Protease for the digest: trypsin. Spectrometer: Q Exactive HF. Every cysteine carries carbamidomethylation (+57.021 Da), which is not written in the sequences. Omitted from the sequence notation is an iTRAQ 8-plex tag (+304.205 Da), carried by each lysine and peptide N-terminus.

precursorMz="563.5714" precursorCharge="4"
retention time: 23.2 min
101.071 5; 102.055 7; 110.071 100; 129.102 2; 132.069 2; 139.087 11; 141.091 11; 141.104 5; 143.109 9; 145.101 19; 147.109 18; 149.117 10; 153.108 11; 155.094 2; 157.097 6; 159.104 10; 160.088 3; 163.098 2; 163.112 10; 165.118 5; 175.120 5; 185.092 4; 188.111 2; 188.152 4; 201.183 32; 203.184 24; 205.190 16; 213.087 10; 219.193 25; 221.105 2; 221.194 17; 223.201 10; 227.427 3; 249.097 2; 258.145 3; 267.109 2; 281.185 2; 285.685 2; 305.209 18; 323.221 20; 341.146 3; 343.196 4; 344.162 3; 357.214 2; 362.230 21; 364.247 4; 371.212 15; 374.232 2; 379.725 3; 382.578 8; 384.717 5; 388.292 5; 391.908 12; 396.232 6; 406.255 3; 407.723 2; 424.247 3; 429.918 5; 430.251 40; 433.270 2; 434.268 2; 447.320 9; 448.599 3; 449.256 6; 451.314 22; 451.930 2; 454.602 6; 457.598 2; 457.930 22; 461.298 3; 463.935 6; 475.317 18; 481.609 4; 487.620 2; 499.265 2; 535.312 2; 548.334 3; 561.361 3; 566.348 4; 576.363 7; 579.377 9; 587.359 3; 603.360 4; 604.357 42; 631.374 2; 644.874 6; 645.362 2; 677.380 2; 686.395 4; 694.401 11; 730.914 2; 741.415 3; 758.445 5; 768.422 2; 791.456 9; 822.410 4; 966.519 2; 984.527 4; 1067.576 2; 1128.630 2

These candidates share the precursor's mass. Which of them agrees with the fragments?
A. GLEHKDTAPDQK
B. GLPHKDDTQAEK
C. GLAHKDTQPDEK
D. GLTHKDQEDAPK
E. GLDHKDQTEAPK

The peptide is GLEHKDTAPDQK (A).

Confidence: very strong, 99%
Fragment matches: Q immonium = 101.071; E immonium = 102.055; H immonium = 110.071; internal-PD-28 = 185.092; internal-PD = 213.087; internal-EH-18 = 249.097; internal-EH = 267.109; intact tag = 305.209; internal-PDQ = 341.146; b1 = 362.230; b4(2+) = 371.212; b5(3+) = 391.908; y4(2+) = 396.232; b6(3+) = 430.251; a2 = 447.320; y1 = 451.314; b7(3+) = 463.935; b2 = 475.317; b8(3+) = 487.620; internal-KD = 548.334; y2-18 = 561.361; a3 = 576.363; y2 = 579.377; b5(2+) = 587.359; b3 = 604.357; b6(2+) = 644.874; y3-17 = 677.380; b7-18(2+) = 686.395; y3 = 694.401; b8(2+) = 730.914; b4 = 741.415; y4 = 791.456